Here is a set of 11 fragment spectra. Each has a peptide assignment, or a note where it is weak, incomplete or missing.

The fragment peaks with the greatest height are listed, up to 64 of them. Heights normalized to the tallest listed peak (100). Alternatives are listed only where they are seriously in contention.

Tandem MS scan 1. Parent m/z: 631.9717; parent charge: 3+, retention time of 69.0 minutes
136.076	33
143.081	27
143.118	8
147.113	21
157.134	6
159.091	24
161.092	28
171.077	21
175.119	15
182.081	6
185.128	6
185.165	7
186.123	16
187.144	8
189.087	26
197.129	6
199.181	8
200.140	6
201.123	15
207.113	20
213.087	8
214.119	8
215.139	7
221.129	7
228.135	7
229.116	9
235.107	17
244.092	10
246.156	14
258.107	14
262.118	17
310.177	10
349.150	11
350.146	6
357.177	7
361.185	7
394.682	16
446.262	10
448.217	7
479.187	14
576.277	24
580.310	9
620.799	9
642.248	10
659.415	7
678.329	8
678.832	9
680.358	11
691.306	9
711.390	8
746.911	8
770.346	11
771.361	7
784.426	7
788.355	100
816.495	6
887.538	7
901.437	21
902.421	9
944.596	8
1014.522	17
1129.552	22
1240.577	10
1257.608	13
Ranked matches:
1) STSFNVQDLLPDHEYK as its M+1 isotope	good
Chemical formula: C84H125N21O29; Backbone bonds with an ion: 10 of 15
Ion assignments: {"Imm-Y": 136.076, "y1": 147.113, "a2": 161.092, "b2-H2O": 171.077, "int NV-CO": 186.123, "b2": 189.087, "int VQ-CO": 200.140, "int DL-CO": 201.123, "int SF-CO": 207.113, "int PD": 213.087, "int NV": 214.119, "int VQ": 228.135, "int DL": 229.116, "int SF": 235.107, "int QD": 244.092, "b3-H2O": 258.107, "int FN": 262.118, "y2": 310.177, "int SFN": 349.150, "int PDH": 350.146, "int QDL": 357.177, "int FNV": 361.185, "y6 2+": 394.682, "int SFNV": 448.217, "int PDHE": 479.187, "y4": 576.277, "y10-NH3 2+": 620.799, "int PDHEY": 642.248, "y5": 691.306, "y6-H2O": 770.346, "y6": 788.355, "y7": 901.437, "y8": 1014.522, "y9": 1129.552, "y10-NH3": 1240.577, "y10": 1257.608}

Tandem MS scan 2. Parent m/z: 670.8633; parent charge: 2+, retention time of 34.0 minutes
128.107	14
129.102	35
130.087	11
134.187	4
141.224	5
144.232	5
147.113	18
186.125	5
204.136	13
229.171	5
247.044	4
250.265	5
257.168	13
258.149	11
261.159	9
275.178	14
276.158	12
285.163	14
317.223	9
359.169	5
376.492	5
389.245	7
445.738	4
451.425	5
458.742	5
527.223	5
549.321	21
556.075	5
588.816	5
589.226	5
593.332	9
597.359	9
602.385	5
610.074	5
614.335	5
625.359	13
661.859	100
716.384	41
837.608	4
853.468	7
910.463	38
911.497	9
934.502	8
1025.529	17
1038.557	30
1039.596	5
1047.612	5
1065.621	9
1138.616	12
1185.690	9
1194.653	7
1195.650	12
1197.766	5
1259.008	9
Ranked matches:
1) [+42.0106]-LFKGHPETLEK	firm
Chemical formula: C62H97N15O18; Error: -1.2 ppm; Backbone bonds with an ion: 6 of 10
Ion assignments: {"a1": 128.107, "y1-H2O": 129.102, "y1-NH3": 130.087, "y1": 147.113, "int KG": 186.125, "y2-H2O": 258.149, "a2": 275.178, "y2": 276.158, "b2-H2O": 285.163, "y3": 389.245, "b10-H2O 2+": 588.816, "p-H2O 2+": 661.859, "y6": 716.384, "y8": 910.463, "y9": 1038.557}

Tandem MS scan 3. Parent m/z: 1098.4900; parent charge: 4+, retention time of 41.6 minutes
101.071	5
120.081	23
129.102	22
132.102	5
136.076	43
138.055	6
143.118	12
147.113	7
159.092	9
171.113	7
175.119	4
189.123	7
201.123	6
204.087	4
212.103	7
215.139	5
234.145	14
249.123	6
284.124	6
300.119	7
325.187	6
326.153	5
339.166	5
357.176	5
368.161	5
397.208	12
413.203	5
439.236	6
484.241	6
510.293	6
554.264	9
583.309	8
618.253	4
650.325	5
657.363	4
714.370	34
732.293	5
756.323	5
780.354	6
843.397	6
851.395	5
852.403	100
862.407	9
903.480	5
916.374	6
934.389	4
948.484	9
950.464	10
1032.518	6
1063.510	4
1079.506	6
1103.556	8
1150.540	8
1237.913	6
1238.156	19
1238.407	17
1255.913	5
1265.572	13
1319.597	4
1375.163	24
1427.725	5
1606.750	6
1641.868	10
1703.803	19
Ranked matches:
1) GFYPSDIAVEWESSGQPENN[+0.9840]YNTTPPMLDSDGSFFLYSK	speculative
2) GFYPSDIAVEWESSGQPEN[+0.9840]NYNTTPPMLDSDGSFFLYSK	speculative
3) GFYPSDIAVEWESSGQPENNYN[+0.9840]TTPPMLDSDGSFFLYSK	speculative
4) GFYPSDIAVEWESSGQPENNYNTTPPMLDSDGSFFLYSK as its M+1 isotope	speculative
Ion assignments, taking the likeliest candidate: {"Imm-Q": 101.071, "Imm-F": 120.081, "y1-H2O": 129.102, "Imm-Y": 136.076, "int AV-CO": 143.118, "y1": 147.113, "Imm-W": 159.092, "int AV": 171.113, "y2": 234.145, "int PSD": 300.119, "int PPM": 326.153, "b3": 368.161, "y3": 397.208, "int PSDI": 413.203, "int PPML": 439.236, "int PSDIA": 484.241, "y4": 510.293, "int PPMLD": 554.264, "int PSDIAV": 583.309, "y5": 657.363, "b7": 780.354, "y15-H2O 2+": 843.397, "b8": 851.395, "y15 2+": 852.403, "y8": 948.484, "b9": 950.464, "y9": 1063.510, "b10": 1079.506, "y10": 1150.540, "y23 2+": 1319.597, "y14": 1606.750, "y15": 1703.803}

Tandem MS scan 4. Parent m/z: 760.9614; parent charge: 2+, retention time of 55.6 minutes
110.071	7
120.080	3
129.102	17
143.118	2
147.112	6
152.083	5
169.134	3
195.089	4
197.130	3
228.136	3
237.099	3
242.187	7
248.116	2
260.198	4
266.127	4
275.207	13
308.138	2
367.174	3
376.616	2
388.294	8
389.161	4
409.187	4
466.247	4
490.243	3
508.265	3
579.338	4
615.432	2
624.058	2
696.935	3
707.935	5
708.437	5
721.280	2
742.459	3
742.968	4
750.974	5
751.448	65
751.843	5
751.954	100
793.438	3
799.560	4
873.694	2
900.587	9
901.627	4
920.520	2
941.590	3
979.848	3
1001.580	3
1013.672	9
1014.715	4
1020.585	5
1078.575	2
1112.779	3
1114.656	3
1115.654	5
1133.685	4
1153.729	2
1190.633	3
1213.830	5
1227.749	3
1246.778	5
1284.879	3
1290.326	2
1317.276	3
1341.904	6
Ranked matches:
1) [+42.0106]-HGATVLTALGGILKK	firm
Chemical formula: C69H121N19O19; Error: -0.2 ppm; Backbone bonds with an ion: 8 of 14
Ion assignments: {"Imm-H": 110.071, "y1-H2O": 129.102, "y1": 147.112, "a1": 152.083, "int LGG": 228.136, "b2": 237.099, "y2": 275.207, "b3": 308.138, "y3": 388.294, "b4": 409.187, "b5-H2O": 490.243, "p-H2O 2+": 751.954, "y9": 900.587, "y10": 1013.672}

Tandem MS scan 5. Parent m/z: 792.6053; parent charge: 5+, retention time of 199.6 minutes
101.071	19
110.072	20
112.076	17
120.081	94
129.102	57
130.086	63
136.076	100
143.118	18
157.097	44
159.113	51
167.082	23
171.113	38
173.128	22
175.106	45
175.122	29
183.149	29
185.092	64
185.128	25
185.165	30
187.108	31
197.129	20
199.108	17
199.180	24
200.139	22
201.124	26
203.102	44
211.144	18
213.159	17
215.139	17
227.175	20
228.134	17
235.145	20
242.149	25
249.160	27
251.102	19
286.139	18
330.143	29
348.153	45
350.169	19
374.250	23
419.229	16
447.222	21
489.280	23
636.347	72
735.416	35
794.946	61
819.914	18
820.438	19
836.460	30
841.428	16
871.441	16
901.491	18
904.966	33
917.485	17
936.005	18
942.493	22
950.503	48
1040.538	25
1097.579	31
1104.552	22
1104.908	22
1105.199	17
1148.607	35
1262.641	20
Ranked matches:
1) TTPSYVAFTDTERLIGDAAKNQVAM[+15.9949]NPTNTVFDAKR	good
Chemical formula: C171H272N48O58S; Error: +9.3 ppm; Backbone bonds with an ion: 10 of 35
Ion assignments: {"Imm-Q": 101.071, "Imm-F": 120.081, "Imm-Y": 136.076, "a2": 175.106, "y1": 175.122, "b2-H2O": 185.092, "b2": 203.102, "int TPS": 286.139, "int PSY-H2O": 330.143, "int PSY": 348.153, "int SYV": 350.169, "y3": 374.250, "int VAFT": 419.229, "int PSYV": 447.222, "y4": 489.280, "y5": 636.347, "y6": 735.416, "y7": 836.460, "y8": 950.503, "y10": 1148.607, "y11": 1262.641}

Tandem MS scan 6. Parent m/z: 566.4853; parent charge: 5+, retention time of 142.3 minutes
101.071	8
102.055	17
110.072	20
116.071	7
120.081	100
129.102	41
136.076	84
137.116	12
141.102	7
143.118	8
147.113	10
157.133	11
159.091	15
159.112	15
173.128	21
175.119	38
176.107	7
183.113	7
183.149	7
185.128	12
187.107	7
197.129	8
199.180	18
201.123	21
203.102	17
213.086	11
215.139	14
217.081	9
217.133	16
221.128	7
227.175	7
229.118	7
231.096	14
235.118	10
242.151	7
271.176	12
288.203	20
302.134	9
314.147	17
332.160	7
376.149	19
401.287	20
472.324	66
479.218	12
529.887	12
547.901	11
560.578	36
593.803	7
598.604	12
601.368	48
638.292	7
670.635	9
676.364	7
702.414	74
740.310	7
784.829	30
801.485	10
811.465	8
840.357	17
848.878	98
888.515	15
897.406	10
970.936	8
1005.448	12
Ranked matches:
1) KGYFEDRRPSANC[+57.0215]DPFSVTEALIR	good
Chemical formula: C123H190N36O39S; Error: +6.7 ppm; Backbone bonds with an ion: 10 of 23
Ion assignments: {"Imm-E": 102.055, "Imm-F": 120.081, "Imm-Y": 136.076, "int AL-CO": 157.133, "int SV-CO": 159.112, "int VT-CO": 173.128, "y1": 175.119, "int VT-H2O": 183.113, "int AL": 185.128, "int SV": 187.107, "int LI-CO": 199.180, "int VT": 201.123, "int TE-CO": 203.102, "int DP": 213.086, "int LI": 227.175, "int TE": 231.096, "y2-NH3": 271.176, "y2": 288.203, "int TEA": 302.134, "b3-NH3": 332.160, "y3": 401.287, "y4": 472.324, "b15 3+": 598.604, "y5": 601.368, "y6": 702.414, "y7": 801.485, "b14 2+": 848.878, "y8": 888.515, "b15 2+": 897.406, "b16 2+": 970.936, "b17-H2O 2+": 1005.448}

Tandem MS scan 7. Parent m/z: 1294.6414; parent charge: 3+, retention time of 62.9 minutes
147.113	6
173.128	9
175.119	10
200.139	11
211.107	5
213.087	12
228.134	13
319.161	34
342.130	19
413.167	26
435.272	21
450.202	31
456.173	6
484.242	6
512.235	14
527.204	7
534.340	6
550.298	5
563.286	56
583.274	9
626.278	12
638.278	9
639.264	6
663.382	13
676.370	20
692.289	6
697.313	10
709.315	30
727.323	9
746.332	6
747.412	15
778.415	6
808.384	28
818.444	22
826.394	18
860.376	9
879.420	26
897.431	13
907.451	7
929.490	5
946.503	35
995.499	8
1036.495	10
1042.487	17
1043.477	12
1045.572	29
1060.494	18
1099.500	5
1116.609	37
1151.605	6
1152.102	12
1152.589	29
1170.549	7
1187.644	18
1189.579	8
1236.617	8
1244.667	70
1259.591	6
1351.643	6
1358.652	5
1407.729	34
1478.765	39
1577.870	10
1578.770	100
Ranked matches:
1) LLQDYFN[+0.9840]GRDLNKSINPDEAVAYGAAVQAAILMGDK	tentative
2) LLQDYFNGR[+0.9840]DLNKSINPDEAVAYGAAVQAAILMGDK	speculative
3) LLQDYFNGRDLNKSIN[+0.9840]PDEAVAYGAAVQAAILMGDK	speculative
4) LLQDYFNGRDLN[+0.9840]KSINPDEAVAYGAAVQAAILMGDK	speculative
Ion assignments, taking the likeliest candidate: {"y1": 147.113, "int LN-CO": 200.139, "int PD": 213.087, "int LN": 228.134, "y3": 319.161, "int PDE": 342.130, "int PDEA": 413.167, "y4": 450.202, "int NPDE": 456.173, "int PDEAV": 512.235, "y11-NH3 2+": 550.298, "y5": 563.286, "int PDEAVA": 583.274, "y6": 676.370, "y7": 747.412, "y8": 818.444, "y9": 946.503, "b17 2+": 995.499, "y10": 1045.572, "y11": 1116.609, "y23 2+": 1152.589, "y12": 1187.644, "y13": 1244.667, "y14": 1407.729, "y15": 1478.765}

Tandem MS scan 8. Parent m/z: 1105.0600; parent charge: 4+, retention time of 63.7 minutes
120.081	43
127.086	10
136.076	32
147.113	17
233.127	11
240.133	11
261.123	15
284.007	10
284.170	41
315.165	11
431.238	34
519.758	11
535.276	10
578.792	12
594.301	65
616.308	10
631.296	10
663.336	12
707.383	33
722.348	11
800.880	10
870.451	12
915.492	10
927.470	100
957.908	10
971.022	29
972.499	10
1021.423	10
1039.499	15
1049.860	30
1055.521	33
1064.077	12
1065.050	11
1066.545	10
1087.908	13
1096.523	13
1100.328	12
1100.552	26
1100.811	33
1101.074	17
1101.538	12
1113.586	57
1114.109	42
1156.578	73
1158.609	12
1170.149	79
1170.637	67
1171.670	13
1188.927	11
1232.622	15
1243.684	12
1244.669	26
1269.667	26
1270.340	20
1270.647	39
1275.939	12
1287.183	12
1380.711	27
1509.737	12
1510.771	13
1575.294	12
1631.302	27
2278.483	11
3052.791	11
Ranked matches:
1) ASVGMYLISKYIRKNTDSVVIFSGEGSDELTQGYIYFHK as its M+1 isotope	good
Chemical formula: C201H307N49O61S; Backbone bonds with an ion: 20 of 38
Ion assignments: {"Imm-F": 120.081, "Imm-Y": 136.076, "y1": 147.113, "b3-H2O": 240.133, "y2": 284.170, "b4": 315.165, "y3": 431.238, "y8-NH3 2+": 519.758, "y9 2+": 578.792, "y4": 594.301, "y5": 707.383, "b7": 722.348, "y13 2+": 800.880, "y6": 870.451, "y7": 927.470, "b17 2+": 971.022, "y18 2+": 1039.499, "b29 3+": 1049.860, "y8": 1055.521, "b19 2+": 1064.077, "p-H2O 4+": 1100.328, "p-NH3 4+": 1100.552, "p-NH3 4+ iso1": 1100.811, "b20 2+": 1113.586, "y9": 1156.578, "b21 2+": 1170.149, "b22 2+": 1243.684, "y10": 1269.667, "b23 2+": 1287.183, "y11-H2O": 1380.711, "b28 2+": 1509.737}

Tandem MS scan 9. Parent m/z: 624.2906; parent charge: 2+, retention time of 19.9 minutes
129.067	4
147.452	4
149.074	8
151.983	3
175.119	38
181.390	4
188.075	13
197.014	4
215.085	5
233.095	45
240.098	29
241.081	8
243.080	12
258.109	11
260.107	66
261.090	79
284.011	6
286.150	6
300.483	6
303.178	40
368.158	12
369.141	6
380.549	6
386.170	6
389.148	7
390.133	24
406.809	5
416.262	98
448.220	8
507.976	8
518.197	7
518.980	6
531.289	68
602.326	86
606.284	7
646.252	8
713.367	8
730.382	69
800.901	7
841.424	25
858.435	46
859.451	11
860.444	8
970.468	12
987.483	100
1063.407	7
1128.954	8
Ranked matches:
1) MQ[+0.9840]EQQADLQR	fair
2) MQEQQADLQR as its M+1 isotope	speculative
Ion assignments, taking the likeliest candidate: {"y1": 175.119, "a2": 233.095, "int EQ-H2O": 240.098, "b2-H2O": 243.080, "int EQ": 258.109, "b2": 261.090, "y2-NH3": 286.150, "y2": 303.178, "int EQQ-H2O": 368.158, "int EQQ": 386.170, "b3": 390.133, "y3": 416.262, "b4": 518.197, "y4": 531.289, "y5": 602.326, "b5": 646.252, "y6-NH3": 713.367, "y6": 730.382, "y7-NH3": 841.424, "y7": 858.435, "y8-NH3": 970.468, "y8": 987.483}

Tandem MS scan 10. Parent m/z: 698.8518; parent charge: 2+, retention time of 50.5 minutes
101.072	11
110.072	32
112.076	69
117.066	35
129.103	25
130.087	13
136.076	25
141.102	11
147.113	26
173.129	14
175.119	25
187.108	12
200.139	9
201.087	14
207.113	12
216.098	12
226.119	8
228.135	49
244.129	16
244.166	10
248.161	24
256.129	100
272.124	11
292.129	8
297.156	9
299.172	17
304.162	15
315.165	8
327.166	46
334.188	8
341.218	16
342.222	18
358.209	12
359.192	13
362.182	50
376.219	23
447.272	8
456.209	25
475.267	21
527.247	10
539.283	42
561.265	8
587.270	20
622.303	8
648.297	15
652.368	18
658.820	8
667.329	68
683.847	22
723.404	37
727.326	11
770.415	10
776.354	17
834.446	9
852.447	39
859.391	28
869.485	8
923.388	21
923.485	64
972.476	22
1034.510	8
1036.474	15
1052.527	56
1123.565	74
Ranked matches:
1) [+42.0106]-SKSEAEALYQTK	good
Chemical formula: C60H97N15O23; Error: +0.6 ppm; Backbone bonds with an ion: 9 of 11
Ion assignments: {"Imm-Q": 101.072, "y1-H2O": 129.103, "y1-NH3": 130.087, "Imm-Y": 136.076, "y1": 147.113, "y2": 248.161, "int AEA": 272.124, "b3-H2O": 327.166, "y3-H2O": 358.209, "y3-NH3": 359.192, "y3": 376.219, "b4-H2O": 456.209, "b5-H2O": 527.247, "y4": 539.283, "y5": 652.368, "y6": 723.404, "b7-H2O": 727.326, "y7": 852.447, "y8": 923.485, "y9-H2O": 1034.510, "y9": 1052.527}

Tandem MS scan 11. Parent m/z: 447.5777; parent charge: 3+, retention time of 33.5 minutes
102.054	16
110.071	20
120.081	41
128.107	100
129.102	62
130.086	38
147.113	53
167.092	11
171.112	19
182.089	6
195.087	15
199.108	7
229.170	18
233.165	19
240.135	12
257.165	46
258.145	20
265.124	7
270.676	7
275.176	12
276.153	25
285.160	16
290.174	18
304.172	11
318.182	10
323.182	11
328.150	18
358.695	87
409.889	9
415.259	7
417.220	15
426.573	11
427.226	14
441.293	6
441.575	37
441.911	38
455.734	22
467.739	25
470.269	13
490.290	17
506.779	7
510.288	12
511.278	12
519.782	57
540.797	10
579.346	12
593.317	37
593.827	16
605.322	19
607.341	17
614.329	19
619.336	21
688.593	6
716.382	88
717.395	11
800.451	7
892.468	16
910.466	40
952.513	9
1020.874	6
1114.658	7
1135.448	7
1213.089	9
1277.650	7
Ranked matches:
1) [+42.0106]-LFKGHPETLEK	firm
Chemical formula: C62H97N15O18; Error: -1.7 ppm; Backbone bonds with an ion: 9 of 10
Ion assignments: {"Imm-E": 102.054, "Imm-H": 110.071, "Imm-F": 120.081, "a1": 128.107, "y1-H2O": 129.102, "y1-NH3": 130.086, "y1": 147.113, "int GH-CO": 167.092, "int GH": 195.087, "y2-H2O": 258.145, "a2": 275.176, "y2": 276.153, "b2-H2O": 285.160, "b5-H2O 2+": 304.172, "int KGH": 323.182, "int PET": 328.150, "y6 2+": 358.695, "b7-H2O 2+": 417.220, "y7 2+": 427.226, "p-H2O 3+": 441.575, "p-NH3 3+": 441.911, "y8 2+": 455.734, "b8-H2O 2+": 467.739, "b4-H2O": 470.269, "y4": 490.290, "y9-NH3 2+": 511.278, "y9 2+": 519.782, "y10 2+": 593.317, "b5-H2O": 607.341, "y5": 619.336, "y6": 716.382, "y8-H2O": 892.468, "y8": 910.466}

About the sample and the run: The sample was obtained from Homo sapiens. Enzymatic digestion was performed using trypsin. Ion dissociation was performed by HCD.